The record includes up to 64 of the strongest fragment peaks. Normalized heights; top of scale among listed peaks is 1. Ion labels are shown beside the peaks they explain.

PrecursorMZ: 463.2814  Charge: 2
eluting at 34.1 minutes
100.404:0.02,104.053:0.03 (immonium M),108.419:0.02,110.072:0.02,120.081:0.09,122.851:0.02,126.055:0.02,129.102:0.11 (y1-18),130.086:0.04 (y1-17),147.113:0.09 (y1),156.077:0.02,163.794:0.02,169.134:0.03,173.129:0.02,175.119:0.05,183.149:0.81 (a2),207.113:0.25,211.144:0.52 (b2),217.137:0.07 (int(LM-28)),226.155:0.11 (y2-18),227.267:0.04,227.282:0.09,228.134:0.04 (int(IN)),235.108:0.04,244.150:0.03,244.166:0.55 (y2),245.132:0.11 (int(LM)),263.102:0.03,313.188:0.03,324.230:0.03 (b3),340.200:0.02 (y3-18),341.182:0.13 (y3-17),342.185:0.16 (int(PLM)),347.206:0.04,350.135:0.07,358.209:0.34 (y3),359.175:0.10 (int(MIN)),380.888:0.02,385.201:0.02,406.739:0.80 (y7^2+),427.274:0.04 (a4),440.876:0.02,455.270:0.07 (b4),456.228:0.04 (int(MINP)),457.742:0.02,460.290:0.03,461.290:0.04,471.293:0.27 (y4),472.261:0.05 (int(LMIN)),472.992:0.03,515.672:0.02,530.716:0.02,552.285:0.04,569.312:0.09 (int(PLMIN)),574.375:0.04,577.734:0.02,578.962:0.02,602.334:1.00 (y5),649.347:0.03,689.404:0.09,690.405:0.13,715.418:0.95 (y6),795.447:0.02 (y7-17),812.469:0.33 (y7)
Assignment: LPLMINPK (0.99)
Molecular formula: C43H76N10O10S
Precursor mass error: +1.7 ppm
Share of listed intensity explained: 82%
Bonds covered: 7 of 7
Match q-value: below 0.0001
Precursor neutral mass: 924.548 Da
Residues whose order the peaks leave open: none

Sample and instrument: Peptides were produced with trypsin as the protease. The experiment used HCD for fragmentation.